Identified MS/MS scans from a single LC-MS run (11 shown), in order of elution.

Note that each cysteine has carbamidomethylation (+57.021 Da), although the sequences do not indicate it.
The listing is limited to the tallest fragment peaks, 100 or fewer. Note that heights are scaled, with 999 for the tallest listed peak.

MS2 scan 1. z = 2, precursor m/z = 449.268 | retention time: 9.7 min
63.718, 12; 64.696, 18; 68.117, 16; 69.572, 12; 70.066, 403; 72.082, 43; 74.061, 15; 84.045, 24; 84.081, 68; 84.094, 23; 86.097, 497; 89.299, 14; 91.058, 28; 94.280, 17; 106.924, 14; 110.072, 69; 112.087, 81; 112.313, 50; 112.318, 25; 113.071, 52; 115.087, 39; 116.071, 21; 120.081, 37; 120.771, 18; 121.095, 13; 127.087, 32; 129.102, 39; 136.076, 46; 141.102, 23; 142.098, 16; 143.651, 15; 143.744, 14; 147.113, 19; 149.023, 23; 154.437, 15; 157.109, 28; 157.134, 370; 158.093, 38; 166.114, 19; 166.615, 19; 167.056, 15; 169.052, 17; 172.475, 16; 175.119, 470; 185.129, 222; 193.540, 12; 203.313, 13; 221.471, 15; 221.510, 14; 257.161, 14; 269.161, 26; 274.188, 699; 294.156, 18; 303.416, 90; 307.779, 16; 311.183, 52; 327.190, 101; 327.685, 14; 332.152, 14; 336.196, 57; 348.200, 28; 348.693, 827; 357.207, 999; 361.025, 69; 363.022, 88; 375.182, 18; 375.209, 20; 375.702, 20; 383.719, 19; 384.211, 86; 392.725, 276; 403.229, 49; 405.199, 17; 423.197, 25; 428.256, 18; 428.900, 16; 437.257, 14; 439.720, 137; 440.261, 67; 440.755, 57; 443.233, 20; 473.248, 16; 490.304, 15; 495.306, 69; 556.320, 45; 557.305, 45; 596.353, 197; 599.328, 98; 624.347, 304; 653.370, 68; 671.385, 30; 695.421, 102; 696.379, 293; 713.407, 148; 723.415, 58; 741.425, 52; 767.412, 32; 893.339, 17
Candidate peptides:
- LAPGREVR: 90%
Modified residues: none; Molecular formula: C38H68N14O11; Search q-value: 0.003; Source protein: Glutamine--tRNA ligase (glnS, A0A0S4KQM0)
Peak annotations:
  175.119 y1
  274.188 y2
  403.229 y3
  713.407 y6
  357.207 y6++
  392.725 y7++
  185.129 b2
  495.306 b5
  624.347 b6
  723.415 b7
  157.109 y1-H2O
  158.093 y1-NH3
  257.161 y2-NH3
  599.328 y5-NH3
  696.379 y6-NH3
  348.200 y6-H2O++
  348.693 y6-NH3++
  767.412 y7-NH3
  383.719 y7-H2O++
  384.211 y7-NH3++
  157.134 a2
  596.353 a6
  695.421 a7
  440.261 prec-H2O++
  440.755 prec-NH3++
  311.183 PGR internal
  70.066 imm P
  72.082 imm V
  84.045 imm E-H2O
  86.097 imm L/I
  112.087 imm R-NH3

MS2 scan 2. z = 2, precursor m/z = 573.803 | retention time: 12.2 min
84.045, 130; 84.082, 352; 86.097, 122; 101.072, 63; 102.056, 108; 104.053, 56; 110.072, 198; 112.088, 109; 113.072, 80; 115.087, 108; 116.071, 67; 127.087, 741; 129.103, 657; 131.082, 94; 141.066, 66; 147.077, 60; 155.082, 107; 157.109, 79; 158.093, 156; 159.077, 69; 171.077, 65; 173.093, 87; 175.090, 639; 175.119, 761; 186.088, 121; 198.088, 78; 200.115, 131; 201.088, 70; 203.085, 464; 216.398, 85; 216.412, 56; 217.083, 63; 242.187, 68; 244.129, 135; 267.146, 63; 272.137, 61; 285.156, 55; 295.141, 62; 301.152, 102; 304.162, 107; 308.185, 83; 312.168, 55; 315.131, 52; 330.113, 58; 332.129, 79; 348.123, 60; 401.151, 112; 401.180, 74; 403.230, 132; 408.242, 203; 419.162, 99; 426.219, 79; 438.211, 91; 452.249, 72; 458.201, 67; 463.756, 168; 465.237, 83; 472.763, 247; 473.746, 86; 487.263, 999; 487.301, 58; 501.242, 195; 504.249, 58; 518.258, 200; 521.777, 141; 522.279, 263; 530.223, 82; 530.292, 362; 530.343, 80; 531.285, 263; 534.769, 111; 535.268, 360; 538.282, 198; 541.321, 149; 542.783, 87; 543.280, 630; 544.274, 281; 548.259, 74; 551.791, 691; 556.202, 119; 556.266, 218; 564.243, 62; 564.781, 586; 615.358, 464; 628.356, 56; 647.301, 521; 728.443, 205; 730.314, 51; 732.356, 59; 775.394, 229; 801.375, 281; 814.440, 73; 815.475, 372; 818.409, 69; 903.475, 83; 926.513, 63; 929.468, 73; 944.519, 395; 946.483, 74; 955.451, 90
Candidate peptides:
- AMESLKPNTR: 99%
Modified residues: none; Molecular formula: C47H83N15O16S; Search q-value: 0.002; Source protein: Cytochrome c-554 (cycA, A0A0S4KP21)
Peak annotations:
  175.119 y1
  487.263 y4
  615.358 y5
  308.185 y5++
  728.443 y6
  815.475 y7
  408.242 y7++
  944.519 y8
  472.763 y8++
  538.282 y9++
  203.085 b2
  332.129 b3
  419.162 b4
  157.109 y1-H2O
  158.093 y1-NH3
  926.513 y8-H2O
  463.756 y8-H2O++
  401.151 b4-H2O
  955.451 b9-NH3
  175.090 a2
  330.113 MES-H2O internal
  348.123 MES internal
  84.045 imm E-H2O
  84.082 imm K-NH3
  86.097 imm L/I
  102.056 imm E
  104.053 imm M
  112.088 imm R-NH3

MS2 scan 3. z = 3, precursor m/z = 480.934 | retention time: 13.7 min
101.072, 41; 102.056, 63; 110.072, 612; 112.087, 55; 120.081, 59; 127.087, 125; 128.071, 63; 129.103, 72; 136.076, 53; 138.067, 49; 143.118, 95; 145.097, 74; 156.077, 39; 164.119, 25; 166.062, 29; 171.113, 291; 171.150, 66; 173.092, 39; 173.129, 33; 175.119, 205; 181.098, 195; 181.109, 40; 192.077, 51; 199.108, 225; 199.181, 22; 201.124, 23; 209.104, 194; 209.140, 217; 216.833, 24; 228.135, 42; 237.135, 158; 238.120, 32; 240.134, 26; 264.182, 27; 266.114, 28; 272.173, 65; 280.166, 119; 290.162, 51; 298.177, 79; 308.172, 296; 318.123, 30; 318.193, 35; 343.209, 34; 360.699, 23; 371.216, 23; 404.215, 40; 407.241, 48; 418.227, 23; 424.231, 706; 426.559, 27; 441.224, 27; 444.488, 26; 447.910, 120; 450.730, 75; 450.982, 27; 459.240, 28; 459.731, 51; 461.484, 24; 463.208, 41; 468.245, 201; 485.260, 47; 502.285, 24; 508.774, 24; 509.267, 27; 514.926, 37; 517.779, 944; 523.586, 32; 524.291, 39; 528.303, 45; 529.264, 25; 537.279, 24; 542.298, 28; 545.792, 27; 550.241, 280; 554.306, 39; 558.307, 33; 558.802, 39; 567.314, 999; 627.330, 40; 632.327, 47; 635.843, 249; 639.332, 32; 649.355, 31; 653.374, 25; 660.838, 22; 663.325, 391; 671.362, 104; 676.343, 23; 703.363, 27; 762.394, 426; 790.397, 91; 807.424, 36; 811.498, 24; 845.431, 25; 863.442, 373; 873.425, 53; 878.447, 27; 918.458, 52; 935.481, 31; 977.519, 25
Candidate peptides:
- VAHVVQSAFNGRR: 99%
Modified residues: none; Molecular formula: C62H101N23O17; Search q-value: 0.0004; Source protein: fructose-bisphosphate aldolase (fbaB, A0A0S4KUF4)
Peak annotations:
  175.119 y1
  502.285 y4
  649.355 y5
  360.699 y6++
  807.424 y7
  404.215 y7++
  935.481 y8
  468.245 y8++
  517.779 y9++
  567.314 y10++
  635.843 y11++
  424.231 y11+++
  671.362 y12++
  447.910 y12+++
  171.113 b2
  308.172 b3
  407.241 b4
  371.216 y3-NH3
  485.260 y4-NH3
  632.327 y5-NH3
  703.363 y6-NH3
  790.397 y7-NH3
  918.458 y8-NH3
  459.240 y8-H2O++
  459.731 y8-NH3++
  508.774 y9-H2O++
  509.267 y9-NH3++
  558.307 y10-H2O++
  558.802 y10-NH3++
  627.330 y11-NH3++
  290.162 b3-H2O
  143.118 a2
  181.109 AH-CO internal
  209.104 AH internal
  209.140 HV-CO internal
  228.135 VQ internal
  237.135 HV internal
  101.072 imm Q
  110.072 imm H
  112.087 imm R-NH3
  120.081 imm F

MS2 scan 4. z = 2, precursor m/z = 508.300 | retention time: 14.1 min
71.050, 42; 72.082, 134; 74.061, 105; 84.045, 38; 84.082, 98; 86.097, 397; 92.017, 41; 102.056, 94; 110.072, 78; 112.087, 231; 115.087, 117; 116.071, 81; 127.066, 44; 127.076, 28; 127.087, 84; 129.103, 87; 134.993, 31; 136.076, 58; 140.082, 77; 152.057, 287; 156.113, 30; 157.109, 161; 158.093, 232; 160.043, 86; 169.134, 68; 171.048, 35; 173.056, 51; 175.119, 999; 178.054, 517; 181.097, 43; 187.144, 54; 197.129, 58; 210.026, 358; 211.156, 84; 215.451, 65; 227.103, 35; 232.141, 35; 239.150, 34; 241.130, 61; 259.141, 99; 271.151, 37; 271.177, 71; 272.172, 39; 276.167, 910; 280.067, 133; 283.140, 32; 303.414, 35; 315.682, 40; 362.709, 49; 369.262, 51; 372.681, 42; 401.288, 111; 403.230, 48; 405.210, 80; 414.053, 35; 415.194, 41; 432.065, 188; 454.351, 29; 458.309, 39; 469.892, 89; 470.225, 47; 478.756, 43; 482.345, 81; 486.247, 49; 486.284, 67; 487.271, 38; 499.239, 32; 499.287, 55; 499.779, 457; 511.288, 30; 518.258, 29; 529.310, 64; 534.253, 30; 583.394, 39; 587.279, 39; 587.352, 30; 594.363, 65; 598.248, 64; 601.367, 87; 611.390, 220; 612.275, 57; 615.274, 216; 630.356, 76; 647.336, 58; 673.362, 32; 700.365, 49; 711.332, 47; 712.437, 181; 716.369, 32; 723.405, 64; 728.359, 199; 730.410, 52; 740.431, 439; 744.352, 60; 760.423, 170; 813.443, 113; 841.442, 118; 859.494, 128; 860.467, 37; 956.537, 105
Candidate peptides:
- RVLLEETR: 99%
Modified residues: none; Molecular formula: C43H78N14O14; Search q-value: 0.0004; Source protein: Small ribosomal subunit protein bS1 (rpsA, A0A0S4KVA0)
Peak annotations:
  175.119 y1
  276.167 y2
  405.210 y3
  534.253 y4
  647.336 y5
  760.423 y6
  859.494 y7
  369.262 b3
  482.345 b4
  611.390 b5
  740.431 b6
  157.109 y1-H2O
  158.093 y1-NH3
  259.141 y2-NH3
  239.150 b2-NH3
  594.363 b5-NH3
  723.405 b6-NH3
  454.351 a4
  583.394 a5
  712.437 a6
  72.082 imm V
  74.061 imm T
  84.045 imm E-H2O
  86.097 imm L/I
  102.056 imm E
  112.087 imm R-NH3
Likely interfering peptide: REEAELLR, charge 2, m/z 508.28; its peaks: y3 401.288, b3 415.194, y5 601.367, b5 615.274, b6 728.359, y6 730.410, b7 841.442

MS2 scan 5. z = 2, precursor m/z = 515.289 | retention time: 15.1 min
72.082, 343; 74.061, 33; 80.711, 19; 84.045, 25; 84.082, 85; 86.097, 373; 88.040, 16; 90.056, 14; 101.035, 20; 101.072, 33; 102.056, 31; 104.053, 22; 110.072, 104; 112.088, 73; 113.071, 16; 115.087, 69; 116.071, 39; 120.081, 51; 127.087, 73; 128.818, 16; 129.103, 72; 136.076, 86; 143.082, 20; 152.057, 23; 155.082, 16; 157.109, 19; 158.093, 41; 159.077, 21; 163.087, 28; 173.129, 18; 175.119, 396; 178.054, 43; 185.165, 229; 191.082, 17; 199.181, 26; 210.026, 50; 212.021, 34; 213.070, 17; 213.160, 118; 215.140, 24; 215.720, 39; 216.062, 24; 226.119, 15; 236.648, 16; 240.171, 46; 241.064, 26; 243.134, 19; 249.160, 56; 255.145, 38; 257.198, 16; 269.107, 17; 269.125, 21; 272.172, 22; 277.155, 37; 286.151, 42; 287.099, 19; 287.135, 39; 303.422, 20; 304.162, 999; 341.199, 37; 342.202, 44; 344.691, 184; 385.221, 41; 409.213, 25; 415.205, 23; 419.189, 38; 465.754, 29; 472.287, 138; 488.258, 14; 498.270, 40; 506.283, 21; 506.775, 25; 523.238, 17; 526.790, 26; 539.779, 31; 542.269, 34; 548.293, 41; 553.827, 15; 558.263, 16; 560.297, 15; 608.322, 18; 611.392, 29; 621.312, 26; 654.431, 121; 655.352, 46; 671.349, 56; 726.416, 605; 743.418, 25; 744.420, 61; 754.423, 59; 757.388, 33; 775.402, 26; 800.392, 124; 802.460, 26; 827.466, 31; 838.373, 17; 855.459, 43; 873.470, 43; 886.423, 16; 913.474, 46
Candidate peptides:
- VLELRDER: 98%
Modified residues: none; Molecular formula: C43H76N14O15; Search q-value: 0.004; Source protein: Anthranilate phosphoribosyltransferase (trpD, A0A0S4KSU2)
Peak annotations:
  175.119 y1
  304.162 y2
  419.189 y3
  344.691 y5++
  409.213 y6++
  465.754 y7++
  213.160 b2
  342.202 b3
  611.392 b5
  726.416 b6
  855.459 b7
  157.109 y1-H2O
  158.093 y1-NH3
  286.151 y2-H2O
  287.135 y2-NH3
  558.263 y4-NH3
  671.349 y5-NH3
  800.392 y6-NH3
  913.474 y7-NH3
  185.165 a2
  827.466 a7
  506.283 prec-H2O++
  506.775 prec-NH3++
  215.140 LE-CO internal
  243.134 LE internal
  385.221 LRD internal
  72.082 imm V
  84.045 imm E-H2O
  86.097 imm L/I
  88.040 imm D
  102.056 imm E
  112.088 imm R-NH3

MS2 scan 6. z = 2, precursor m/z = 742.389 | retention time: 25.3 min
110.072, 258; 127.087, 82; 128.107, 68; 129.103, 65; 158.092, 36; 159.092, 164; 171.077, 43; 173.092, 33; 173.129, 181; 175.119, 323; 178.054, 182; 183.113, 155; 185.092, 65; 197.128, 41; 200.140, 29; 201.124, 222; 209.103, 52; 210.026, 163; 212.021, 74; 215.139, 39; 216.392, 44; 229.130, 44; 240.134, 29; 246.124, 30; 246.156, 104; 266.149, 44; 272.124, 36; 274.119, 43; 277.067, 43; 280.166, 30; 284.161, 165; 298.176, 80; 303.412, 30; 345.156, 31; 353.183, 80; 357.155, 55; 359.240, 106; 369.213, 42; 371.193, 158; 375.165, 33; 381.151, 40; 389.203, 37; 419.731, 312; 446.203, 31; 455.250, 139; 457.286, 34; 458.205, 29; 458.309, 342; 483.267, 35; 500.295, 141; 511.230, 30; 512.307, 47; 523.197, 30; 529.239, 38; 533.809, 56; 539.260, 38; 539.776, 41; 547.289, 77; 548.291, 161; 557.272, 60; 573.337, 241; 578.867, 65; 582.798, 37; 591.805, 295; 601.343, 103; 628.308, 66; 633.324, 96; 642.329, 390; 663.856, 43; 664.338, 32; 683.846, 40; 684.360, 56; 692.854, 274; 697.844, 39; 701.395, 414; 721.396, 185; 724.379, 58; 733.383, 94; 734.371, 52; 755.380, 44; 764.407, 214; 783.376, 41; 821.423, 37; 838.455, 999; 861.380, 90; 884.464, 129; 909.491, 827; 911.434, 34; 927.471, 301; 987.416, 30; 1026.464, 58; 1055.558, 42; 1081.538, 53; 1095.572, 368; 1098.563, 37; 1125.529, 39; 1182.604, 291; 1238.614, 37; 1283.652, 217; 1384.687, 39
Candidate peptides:
- VTTSWAHQDVLAR: 99%
Modified residues: none; Molecular formula: C65H102N20O20; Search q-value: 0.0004; Source protein: Nmd3 N-terminal domain-containing protein (NITINOP_2749, A0A0S4KWF8)
Peak annotations:
  175.119 y1
  246.156 y2
  359.240 y3
  458.309 y4
  573.337 y5
  701.395 y6
  838.455 y7
  419.731 y7++
  909.491 y8
  455.250 y8++
  1095.572 y9
  548.291 y9++
  1182.604 y10
  591.805 y10++
  1283.652 y11
  642.329 y11++
  1384.687 y12
  692.854 y12++
  201.124 b2
  389.203 b4
  783.376 b7
  911.434 b8
  1026.464 b9
  1125.529 b10
  1238.614 b11
  158.092 y1-NH3
  229.130 y2-NH3
  821.423 y7-NH3
  539.776 y9-NH3++
  582.798 y10-H2O++
  633.324 y11-H2O++
  683.846 y12-H2O++
  183.113 b2-H2O
  284.161 b3-H2O
  371.193 b4-H2O
  557.272 b5-H2O
  628.308 b6-H2O
  173.129 a2
  755.380 a7
  733.383 prec-H2O++
  209.103 AH internal
  246.124 SW-CO internal
  274.119 SW internal
  345.156 SWA internal
  357.155 TSW-H2O internal
  375.165 TSW internal
  381.151 HQD internal
  446.203 TSWA internal
  110.072 imm H
  159.092 imm W

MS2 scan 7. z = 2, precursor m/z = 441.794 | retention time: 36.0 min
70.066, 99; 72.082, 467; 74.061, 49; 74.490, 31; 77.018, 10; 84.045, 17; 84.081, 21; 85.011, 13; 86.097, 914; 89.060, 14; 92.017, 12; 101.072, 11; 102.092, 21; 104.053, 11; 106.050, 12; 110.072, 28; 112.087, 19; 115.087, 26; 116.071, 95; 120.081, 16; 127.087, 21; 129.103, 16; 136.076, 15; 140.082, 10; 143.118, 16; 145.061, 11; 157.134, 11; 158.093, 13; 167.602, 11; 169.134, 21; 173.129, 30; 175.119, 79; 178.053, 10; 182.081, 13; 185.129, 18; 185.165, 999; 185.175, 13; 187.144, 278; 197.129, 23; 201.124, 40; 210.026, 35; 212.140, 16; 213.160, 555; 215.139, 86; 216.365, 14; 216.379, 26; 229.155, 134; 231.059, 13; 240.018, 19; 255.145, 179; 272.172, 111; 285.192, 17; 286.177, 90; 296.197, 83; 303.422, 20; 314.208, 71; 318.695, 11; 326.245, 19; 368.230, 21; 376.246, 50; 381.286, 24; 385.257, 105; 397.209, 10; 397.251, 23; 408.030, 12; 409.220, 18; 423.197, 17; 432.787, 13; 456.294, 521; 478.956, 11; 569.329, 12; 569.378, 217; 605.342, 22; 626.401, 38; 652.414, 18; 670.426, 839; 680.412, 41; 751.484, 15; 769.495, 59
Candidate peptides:
- LVTLALPR: 99%
Modified residues: none; Molecular formula: C41H75N11O10; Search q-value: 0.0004; Source protein: Large ribosomal subunit protein uL5 (rplE, A0A0S4KTU0)
Peak annotations:
  175.119 y1
  272.172 y2
  385.257 y3
  456.294 y4
  569.378 y5
  285.192 y5++
  670.426 y6
  769.495 y7
  213.160 b2
  314.208 b3
  158.093 y1-NH3
  255.145 y2-NH3
  368.230 y3-NH3
  652.414 y6-H2O
  751.484 y7-H2O
  376.246 y7-H2O++
  296.197 b3-H2O
  185.165 a2
  432.787 prec-H2O++
  157.134 LA-CO internal
  173.129 VT-CO internal
  185.129 LA internal
  187.144 TL-CO internal
  197.129 TL-H2O internal
  201.124 VT internal
  215.139 TL internal
  286.177 TLA internal
  70.066 imm P
  72.082 imm V
  74.061 imm T
  86.097 imm L/I
  112.087 imm R-NH3

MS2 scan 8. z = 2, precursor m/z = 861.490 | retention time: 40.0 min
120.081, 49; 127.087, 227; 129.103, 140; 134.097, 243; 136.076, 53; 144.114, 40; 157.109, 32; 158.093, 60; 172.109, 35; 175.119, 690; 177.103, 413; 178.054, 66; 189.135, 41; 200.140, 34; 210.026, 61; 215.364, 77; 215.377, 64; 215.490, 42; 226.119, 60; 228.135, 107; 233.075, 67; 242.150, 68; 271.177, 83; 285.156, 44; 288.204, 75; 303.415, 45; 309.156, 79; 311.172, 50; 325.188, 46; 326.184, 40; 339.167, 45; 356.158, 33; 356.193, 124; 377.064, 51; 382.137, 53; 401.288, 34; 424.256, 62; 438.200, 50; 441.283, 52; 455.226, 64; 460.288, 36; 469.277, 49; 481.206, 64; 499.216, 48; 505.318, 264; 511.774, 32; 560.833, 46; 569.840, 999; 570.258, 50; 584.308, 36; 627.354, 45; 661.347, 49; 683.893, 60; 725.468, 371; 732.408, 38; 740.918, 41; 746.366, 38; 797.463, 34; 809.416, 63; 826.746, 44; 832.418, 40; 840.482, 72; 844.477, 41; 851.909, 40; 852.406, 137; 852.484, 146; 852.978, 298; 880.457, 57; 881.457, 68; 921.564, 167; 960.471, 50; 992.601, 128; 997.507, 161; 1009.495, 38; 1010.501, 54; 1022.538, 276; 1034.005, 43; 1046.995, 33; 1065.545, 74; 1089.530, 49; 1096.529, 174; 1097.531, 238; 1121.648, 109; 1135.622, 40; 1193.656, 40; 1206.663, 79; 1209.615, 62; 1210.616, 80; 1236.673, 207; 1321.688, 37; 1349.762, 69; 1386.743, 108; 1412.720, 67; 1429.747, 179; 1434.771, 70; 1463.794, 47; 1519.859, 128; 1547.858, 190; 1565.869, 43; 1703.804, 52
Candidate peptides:
- AGLNLDEAGRPNLILR: 99%
Modified residues: none; Molecular formula: C74H128N24O23; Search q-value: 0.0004; Source protein: Uncharacterized protein (NITINOP_0677, A0A0S4KTF0)
Peak annotations:
  175.119 y1
  288.204 y2
  401.288 y3
  725.468 y6
  505.318 y9++
  569.840 y10++
  627.354 y11++
  683.893 y12++
  740.918 y13++
  797.463 y14++
  242.150 b3
  356.193 b4
  469.277 b5
  584.308 b6
  997.507 b10
  1321.688 b13
  661.347 b13++
  1434.771 b14
  1547.858 b15
  157.109 y1-H2O
  158.093 y1-NH3
  271.177 y2-NH3
  921.564 y8-NH3
  992.601 y9-NH3
  1121.648 y10-NH3
  560.833 y10-H2O++
  1236.673 y11-NH3
  1349.762 y12-NH3
  1463.794 y13-NH3
  732.408 y13-NH3++
  339.167 b4-NH3
  441.283 a5
  1519.859 a15
  852.484 prec-H2O++
  852.978 prec-NH3++
  200.140 LN-CO internal
  228.135 LN internal
  285.156 GLN internal
  325.188 PNL internal

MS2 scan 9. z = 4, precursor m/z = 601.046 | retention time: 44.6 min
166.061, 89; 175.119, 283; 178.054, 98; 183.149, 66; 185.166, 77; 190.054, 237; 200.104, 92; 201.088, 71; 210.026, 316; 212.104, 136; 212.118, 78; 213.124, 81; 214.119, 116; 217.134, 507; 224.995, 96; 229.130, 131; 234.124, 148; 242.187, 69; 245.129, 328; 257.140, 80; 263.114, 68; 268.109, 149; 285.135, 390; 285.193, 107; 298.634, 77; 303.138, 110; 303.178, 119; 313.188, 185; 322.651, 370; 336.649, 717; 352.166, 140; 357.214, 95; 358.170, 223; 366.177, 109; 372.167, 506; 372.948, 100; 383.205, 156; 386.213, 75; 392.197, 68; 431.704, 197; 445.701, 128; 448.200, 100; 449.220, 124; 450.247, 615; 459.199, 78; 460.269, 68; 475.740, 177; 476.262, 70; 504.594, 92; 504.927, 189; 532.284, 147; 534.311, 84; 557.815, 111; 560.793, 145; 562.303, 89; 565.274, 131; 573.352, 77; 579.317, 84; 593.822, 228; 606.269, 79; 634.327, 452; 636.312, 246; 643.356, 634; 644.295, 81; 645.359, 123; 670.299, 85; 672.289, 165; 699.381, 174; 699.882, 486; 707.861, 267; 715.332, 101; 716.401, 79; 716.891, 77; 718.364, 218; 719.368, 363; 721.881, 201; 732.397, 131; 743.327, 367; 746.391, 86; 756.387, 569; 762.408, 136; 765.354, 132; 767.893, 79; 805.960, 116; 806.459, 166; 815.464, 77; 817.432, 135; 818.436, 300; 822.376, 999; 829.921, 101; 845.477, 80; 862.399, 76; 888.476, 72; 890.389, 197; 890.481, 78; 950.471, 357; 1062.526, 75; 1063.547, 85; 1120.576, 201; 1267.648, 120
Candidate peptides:
- FHYSHAFPFFGLKGEADFGAR: 99%
Modified residues: none; Molecular formula: C116H153N29O28; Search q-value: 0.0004; Source protein: Putative Iron(III) dicitrate transport protein FecA (NITINOP_1884, A0A0S4KUJ1)
Peak annotations:
  175.119 y1
  303.178 y3
  450.247 y4
  565.274 y5
  636.312 y6
  765.354 y7
  822.376 y8
  950.471 y9
  475.740 y9++
  1063.547 y10
  532.284 y10++
  1120.576 y11
  560.793 y11++
  1267.648 y12
  634.327 y12++
  707.861 y13++
  756.387 y14++
  504.594 y14+++
  829.921 y15++
  285.135 b2
  448.200 b3
  672.289 b5
  336.649 b5++
  743.327 b6
  372.167 b6++
  890.389 b7
  445.701 b7++
  229.130 y2-NH3
  257.140 a2
  644.295 a5
  715.332 a6
  862.399 a7
  201.088 EA internal
  217.134 FP-CO internal
  242.187 LK internal
  245.129 FP internal
  352.166 FFG internal
  392.197 FPF internal
  449.220 PFFG internal
  459.199 YSHA internal
  562.303 PFFGL internal

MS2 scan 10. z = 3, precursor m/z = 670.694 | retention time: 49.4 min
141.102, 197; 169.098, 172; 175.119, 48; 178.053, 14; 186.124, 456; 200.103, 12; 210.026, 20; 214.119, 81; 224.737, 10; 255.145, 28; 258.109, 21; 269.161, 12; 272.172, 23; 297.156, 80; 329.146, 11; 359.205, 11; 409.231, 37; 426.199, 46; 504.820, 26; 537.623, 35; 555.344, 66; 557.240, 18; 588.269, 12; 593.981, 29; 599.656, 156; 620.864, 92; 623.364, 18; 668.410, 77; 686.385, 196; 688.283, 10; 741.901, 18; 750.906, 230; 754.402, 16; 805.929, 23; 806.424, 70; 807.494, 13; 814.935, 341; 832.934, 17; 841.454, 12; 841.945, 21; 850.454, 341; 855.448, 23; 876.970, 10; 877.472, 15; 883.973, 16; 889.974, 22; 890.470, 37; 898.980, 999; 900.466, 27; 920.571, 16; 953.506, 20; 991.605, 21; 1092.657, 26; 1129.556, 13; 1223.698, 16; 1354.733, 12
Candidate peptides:
- NVPAQEMMTALRPVLSPR: 99%
Modified residues: none; Molecular formula: C86H148N26O25S2; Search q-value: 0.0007; Source protein: Putative Type IV pili biogenesis protein PilQ (NITINOP_1772, A0A0S4KWF1)
Peak annotations:
  175.119 y1
  272.172 y2
  359.205 y3
  668.410 y6
  504.820 y9++
  555.344 y10++
  620.864 y11++
  686.385 y12++
  750.906 y13++
  814.935 y14++
  850.454 y15++
  898.980 y16++
  599.656 y16+++
  214.119 b2
  255.145 y2-NH3
  920.571 y8-NH3
  991.605 y9-NH3
  1092.657 y10-NH3
  1223.698 y11-NH3
  1354.733 y12-NH3
  741.901 y13-H2O++
  805.929 y14-H2O++
  806.424 y14-NH3++
  841.454 y15-H2O++
  841.945 y15-NH3++
  889.974 y16-H2O++
  890.470 y16-NH3++
  186.124 a2
  141.102 PA-CO internal
  169.098 PA internal
  200.103 AQ internal
  258.109 QE internal
  297.156 PAQ internal
  329.146 AQE internal
  426.199 PAQE internal
  557.240 PAQEM internal
  688.283 PAQEMM internal

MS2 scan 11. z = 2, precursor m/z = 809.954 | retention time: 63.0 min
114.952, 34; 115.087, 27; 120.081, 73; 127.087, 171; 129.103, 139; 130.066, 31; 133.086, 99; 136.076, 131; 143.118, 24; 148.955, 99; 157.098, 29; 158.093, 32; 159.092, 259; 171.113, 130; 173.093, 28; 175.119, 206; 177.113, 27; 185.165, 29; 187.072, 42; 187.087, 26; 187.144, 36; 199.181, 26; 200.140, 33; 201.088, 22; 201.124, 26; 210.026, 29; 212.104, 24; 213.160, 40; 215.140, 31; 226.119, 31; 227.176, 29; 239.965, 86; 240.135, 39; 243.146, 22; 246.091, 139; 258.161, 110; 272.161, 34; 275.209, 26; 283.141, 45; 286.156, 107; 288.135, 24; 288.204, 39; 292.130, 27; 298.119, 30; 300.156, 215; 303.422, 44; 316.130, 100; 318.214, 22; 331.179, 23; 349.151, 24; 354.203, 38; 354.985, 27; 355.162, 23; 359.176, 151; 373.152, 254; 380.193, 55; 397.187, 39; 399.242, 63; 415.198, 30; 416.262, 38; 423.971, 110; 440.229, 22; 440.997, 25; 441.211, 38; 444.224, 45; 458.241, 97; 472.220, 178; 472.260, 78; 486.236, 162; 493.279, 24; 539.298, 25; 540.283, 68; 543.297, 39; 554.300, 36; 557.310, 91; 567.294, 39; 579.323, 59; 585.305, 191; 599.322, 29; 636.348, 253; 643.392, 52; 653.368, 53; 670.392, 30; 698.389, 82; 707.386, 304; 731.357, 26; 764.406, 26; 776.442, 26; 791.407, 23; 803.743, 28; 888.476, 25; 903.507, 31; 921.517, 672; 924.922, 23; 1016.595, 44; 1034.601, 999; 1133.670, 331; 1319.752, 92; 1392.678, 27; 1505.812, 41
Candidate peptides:
- IGEWVLLTAGYQLR: 99%
Modified residues: none; Molecular formula: C76H119N19O20; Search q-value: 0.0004; Source protein: Putative Vitamin B12 transporter BtuB (NITINOP_2550, A0A0S4L0I7)
Peak annotations:
  175.119 y1
  288.204 y2
  416.262 y3
  579.323 y4
  636.348 y5
  707.386 y6
  921.517 y8
  1034.601 y9
  1133.670 y10
  1319.752 y11
  1505.812 y13
  171.113 b2
  300.156 b3
  486.236 b4
  585.305 b5
  698.389 b6
  158.093 y1-NH3
  791.407 y7-NH3
  903.507 y8-H2O
  1016.595 y9-H2O
  567.294 b5-H2O
  143.118 a2
  272.161 a3
  458.241 a4
  557.310 a5
  670.392 a6
  173.093 TA internal
  185.165 VL-CO internal
  187.072 GE internal
  187.144 LT-CO internal
  199.181 LL-CO internal
  213.160 VL internal
  215.140 LT internal
  227.176 LL internal
  258.161 WV-CO internal
  286.156 WV internal
  288.135 EW-CO internal
  292.130 YQ internal
  298.119 EW-H2O internal
  316.130 EW internal
  349.151 GYQ internal
  373.152 GEW internal
  397.187 EWV-H2O internal
  399.242 WVL internal
  415.198 EWV internal
  472.220 GEWV internal
  136.076 imm Y
  159.092 imm W

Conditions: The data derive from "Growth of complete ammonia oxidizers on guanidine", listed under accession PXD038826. Organism: Candidatus Nitrospira inopinata. Cells lysed in urea/thiourea, reduced with DTT, alkylated with iodoacetamide, trypsin digested, desalted on C18 ZipTips; nanoLC-MS on Q Exactive HF, Orbitrap MS 350-1550 m/z at 120,000 resolution. The peptides result from digestion with trypsin. The instrument in this experiment was Q Exactive HF; ions were fragmented by HCD.